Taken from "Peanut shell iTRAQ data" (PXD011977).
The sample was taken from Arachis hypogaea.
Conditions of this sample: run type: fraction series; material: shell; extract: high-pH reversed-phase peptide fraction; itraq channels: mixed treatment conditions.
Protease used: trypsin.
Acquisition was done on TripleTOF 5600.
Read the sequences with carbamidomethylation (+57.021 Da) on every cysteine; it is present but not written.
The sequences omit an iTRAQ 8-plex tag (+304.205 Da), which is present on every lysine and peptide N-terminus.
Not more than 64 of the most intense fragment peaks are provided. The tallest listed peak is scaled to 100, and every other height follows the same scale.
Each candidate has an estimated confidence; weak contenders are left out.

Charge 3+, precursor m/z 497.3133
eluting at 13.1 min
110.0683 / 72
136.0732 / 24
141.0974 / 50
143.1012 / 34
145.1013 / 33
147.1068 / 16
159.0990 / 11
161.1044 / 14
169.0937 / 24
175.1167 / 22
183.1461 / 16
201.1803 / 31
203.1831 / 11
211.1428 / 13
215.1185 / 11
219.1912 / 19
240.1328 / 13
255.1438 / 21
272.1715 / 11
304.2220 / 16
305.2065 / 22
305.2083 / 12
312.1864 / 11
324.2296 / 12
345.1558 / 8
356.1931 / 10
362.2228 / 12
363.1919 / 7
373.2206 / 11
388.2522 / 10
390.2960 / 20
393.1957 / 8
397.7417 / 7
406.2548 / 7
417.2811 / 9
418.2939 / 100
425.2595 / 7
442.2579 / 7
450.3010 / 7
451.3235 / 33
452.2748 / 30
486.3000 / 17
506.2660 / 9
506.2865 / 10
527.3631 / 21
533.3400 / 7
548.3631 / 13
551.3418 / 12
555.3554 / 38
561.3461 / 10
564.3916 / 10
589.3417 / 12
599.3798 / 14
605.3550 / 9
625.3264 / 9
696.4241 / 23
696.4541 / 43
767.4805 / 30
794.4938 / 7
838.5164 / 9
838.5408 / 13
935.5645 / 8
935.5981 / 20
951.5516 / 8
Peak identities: {"y1": 175.1167, "int PAA": 240.1328, "y2-NH3": 255.1438, "y2": 272.1715, "int PLL": 324.2296, "y3-NH3": 356.1931, "b4 2+": 362.2228, "y3": 373.2206, "a1": 390.2960, "b5 2+": 397.7417, "b1": 418.2939, "y4": 486.3000, "a2": 527.3631, "b2": 555.3554, "y5": 599.3798, "y6": 696.4541, "y7": 767.4805, "b5": 794.4938, "y8": 838.5164, "y9": 935.5645}
Shortlist:
* LHPAAPLLTPR (99%)
Modifications: only the fixed ones; Molecular formula: C62[13C]7H116N19[15N]O16; Calculated monoisotopic mass: 1488.9083 Da; Order not shown by the fragments: none